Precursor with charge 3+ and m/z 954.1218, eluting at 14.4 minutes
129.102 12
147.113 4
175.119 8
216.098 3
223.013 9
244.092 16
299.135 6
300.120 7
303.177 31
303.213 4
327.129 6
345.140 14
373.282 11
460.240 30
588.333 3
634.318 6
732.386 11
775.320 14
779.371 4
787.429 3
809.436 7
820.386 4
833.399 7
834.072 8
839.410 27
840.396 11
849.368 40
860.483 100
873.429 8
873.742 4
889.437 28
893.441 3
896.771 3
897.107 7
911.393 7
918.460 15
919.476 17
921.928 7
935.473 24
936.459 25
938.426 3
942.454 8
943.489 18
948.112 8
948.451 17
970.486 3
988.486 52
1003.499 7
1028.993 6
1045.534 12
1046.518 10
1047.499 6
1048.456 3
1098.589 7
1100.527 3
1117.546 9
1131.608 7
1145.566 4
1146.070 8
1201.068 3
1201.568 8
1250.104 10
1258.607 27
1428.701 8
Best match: GDATPEGEKATEKENGDKSEAQKPSEK (good, 90%)
Molecular formula: C116H190N34O50 | Theoretical neutral mass: 2859.3370 Da | Error: +2.3 ppm | Protein: Hypoxia up-regulated protein 1 (HYOU1, Q9Y4L1) | Residues: 643-669 | Residues whose order the peaks leave open: G1-D2, P5-E6, G7-K9, A10-D17, S19-E20, A21-Q22, P24-E26
Identified fragments: 129.102 y1-H2O+, 147.113 y1+, 216.098 a3+, 244.092 b3+, 327.129 b4-H2O+, 345.140 b4+, 460.240 y4+, 588.333 y5+, 787.429 y7+, 893.441 y16-H2O++, 896.771 y25+++, 897.107 y25+++ M+1, 938.426 b10-H2O+, 948.112 p-H2O+++, 948.451 p-NH3+++, 988.486 y18++, 1003.499 y9+, 1131.608 y10+, 1145.566 y21++, 1146.070 y21++ M+1, 1201.068 b23++, 1201.568 y22-NH3++, 1250.104 y23-NH3++, 1258.607 y23++

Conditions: Sample: Homo sapiens. The sample: material: liver tissue; method: LC-MS/MS, Q Exactive HF. Enzymatic digestion was performed using trypsin. MS2 fragmentation method: HCD.